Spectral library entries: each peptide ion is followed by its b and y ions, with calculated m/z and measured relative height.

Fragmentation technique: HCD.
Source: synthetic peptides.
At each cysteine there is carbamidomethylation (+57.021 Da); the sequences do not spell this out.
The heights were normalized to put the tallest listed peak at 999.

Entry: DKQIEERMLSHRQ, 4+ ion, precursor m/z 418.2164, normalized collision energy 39
  [147.076,300] "y1"
  [220.622,170] "y3(2+)"
  [244.129,290] "b2"
  [264.138,100] "y4(2+)"
  [303.178,390] "y2"
  [352.850,70] "y8(3+)"
  [372.188,230] "b3"
  [386.200,40] "y6(2+)"
  [440.236,490] "y3"
  [450.233,120] "b7(2+)"
  [464.251,220] "y7(2+)"
  [485.272,40] "b4"
  [527.268,739] "y4"
  [528.772,529] "y8(2+)"
  [593.293,999] "y9(2+)"
  [640.353,230] "y5"
  [649.835,310] "y10(2+)"
  [713.865,70] "y11(2+)"
  [771.393,180] "y6"

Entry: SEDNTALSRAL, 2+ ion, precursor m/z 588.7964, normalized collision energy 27
  [132.102,30] "y1"
  [203.139,70] "y2"
  [217.082,569] "b2"
  [332.109,250] "b3"
  [359.240,150] "y3"
  [446.152,120] "b4"
  [446.272,649] "y4"
  [480.759,20] "y9(2+)"
  [487.731,100] "b9(2+)"
  [523.249,60] "b10(2+)"
  [547.199,230] "b5"
  [559.356,789] "y5"
  [618.237,80] "b6"
  [630.393,999] "y6"
  [731.321,30] "b7"
  [731.441,430] "y7"
  [845.484,280] "y8"
  [960.511,659] "y9"
  [974.454,80] "b9"
  [1045.491,40] "b10"

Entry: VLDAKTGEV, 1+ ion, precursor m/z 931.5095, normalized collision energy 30
  [213.160,210] "b2"
  [328.187,999] "b3"
  [399.224,659] "b4"
  [527.319,360] "b5"
  [533.293,509] "y5"
  [604.330,500] "y6"
  [628.366,759] "b6"
  [685.388,130] "b7"
  [719.357,240] "y7"
  [814.430,500] "b8"
  [832.441,140] "y8"

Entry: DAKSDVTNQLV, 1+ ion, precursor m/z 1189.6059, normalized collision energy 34
  [118.086,30] "y1"
  [187.071,30] "b2"
  [315.166,240] "b3"
  [359.229,60] "y3"
  [402.198,350] "b4"
  [473.272,70] "y4"
  [517.225,999] "b5"
  [574.320,40] "y5"
  [616.294,909] "b6"
  [717.341,480] "b7"
  [831.384,380] "b8"
  [959.443,410] "b9"
  [1003.542,90] "y9"
  [1072.527,250] "b10"
  [1074.579,60] "y10"

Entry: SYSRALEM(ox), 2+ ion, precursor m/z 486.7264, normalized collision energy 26
  [166.053,999] "y1"
  [295.096,250] "y2"
  [339.682,10] "b6(2+)"
  [404.203,50] "b7(2+)"
  [408.180,30] "y3"
  [443.210,20] "y7(2+)"
  [479.217,30] "y4"
  [494.236,80] "b4"
  [565.273,70] "b5"
  [635.318,90] "y5"
  [678.357,739] "b6"
  [807.400,979] "b7"
  [885.413,50] "y7"

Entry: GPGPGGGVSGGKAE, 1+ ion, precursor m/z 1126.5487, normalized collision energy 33
  [155.081,110] "b2"
  [212.103,150] "b3"
  [309.156,120] "b4"
  [347.193,110] "y3"
  [366.177,190] "b5"
  [404.214,90] "y4"
  [423.199,250] "b6"
  [461.235,190] "y5"
  [480.220,240] "b7"
  [548.267,539] "y6"
  [579.289,470] "b8"
  [647.336,170] "y7"
  [666.321,270] "b9"
  [704.357,320] "y8"
  [723.342,160] "b10"
  [761.379,280] "y9"
  [780.363,130] "b11"
  [818.400,160] "y10"
  [908.458,649] "b12"
  [915.453,999] "y11"
  [972.474,859] "y12"
  [979.496,509] "b13"
  [1069.527,400] "y13"

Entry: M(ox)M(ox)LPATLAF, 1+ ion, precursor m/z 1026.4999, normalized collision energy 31
  [237.123,40] "y2"
  [295.078,999] "b2"
  [408.162,749] "b3"
  [576.252,100] "b5"
  [619.345,470] "y6"
  [677.300,130] "b6"
  [732.429,90] "y7"
  [790.384,70] "b7"
  [861.421,70] "b8"

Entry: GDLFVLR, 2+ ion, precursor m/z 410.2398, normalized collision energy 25
  [173.056,90] "b2"
  [175.119,90] "y1"
  [267.674,20] "y4(2+)"
  [286.140,150] "b3"
  [288.203,150] "y2"
  [324.216,90] "y5(2+)"
  [387.271,719] "y3"
  [433.208,20] "b4"
  [534.340,999] "y4"
  [647.424,230] "y5"

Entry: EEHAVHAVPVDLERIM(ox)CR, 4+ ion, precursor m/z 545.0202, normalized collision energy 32
  [175.119,20] "y1"
  [259.092,10] "b2"
  [352.162,260] "b6(2+)"
  [376.189,20] "y5(2+)"
  [387.680,300] "b7(2+)"
  [396.151,20] "b3"
  [435.553,210] "y10(3+)"
  [437.214,70] "b8(2+)"
  [467.188,30] "b4"
  [497.252,110] "y7(2+)"
  [537.941,30] "y13(3+)"
  [554.766,130] "y8(2+)"
  [566.257,50] "b5"
  [594.643,20] "y15(3+)"
  [604.300,100] "y9(2+)"
  [640.329,40] "y16(3+)"
  [652.826,999] "y10(2+)"
  [702.360,70] "y11(2+)"
  [703.316,60] "b6"
  [737.879,70] "y12(2+)"
  [774.353,80] "b7"
  [806.408,20] "y13(2+)"
  [873.421,40] "b8"

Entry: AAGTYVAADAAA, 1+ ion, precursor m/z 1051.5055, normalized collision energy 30
  [143.081,255] "b2"
  [301.151,705] "b4"
  [464.214,783] "b5"
  [563.282,999] "b6"
  [634.320,725] "b7"
  [705.357,274] "b8"
  [820.384,646] "b9"

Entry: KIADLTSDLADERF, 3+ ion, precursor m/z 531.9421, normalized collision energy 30
  [166.086,60] "y1"
  [242.186,30] "b2"
  [313.223,50] "b3"
  [319.151,70] "y5(2+)"
  [321.695,70] "b6(2+)"
  [322.187,60] "y2"
  [375.693,40] "y6(2+)"
  [422.724,70] "b8(2+)"
  [428.250,100] "b4"
  [451.230,529] "y3"
  [476.722,10] "y8(2+)"
  [479.266,10] "b9(2+)"
  [541.334,260] "b5"
  [566.257,789] "y4"
  [637.294,999] "y5"
  [642.382,110] "b6"
  [714.870,20] "b13(2+)"
  [729.414,60] "b7"
  [750.378,200] "y6"
  [844.441,799] "b8"
  [865.405,120] "y7"
  [952.437,100] "y8"
  [957.525,140] "b9"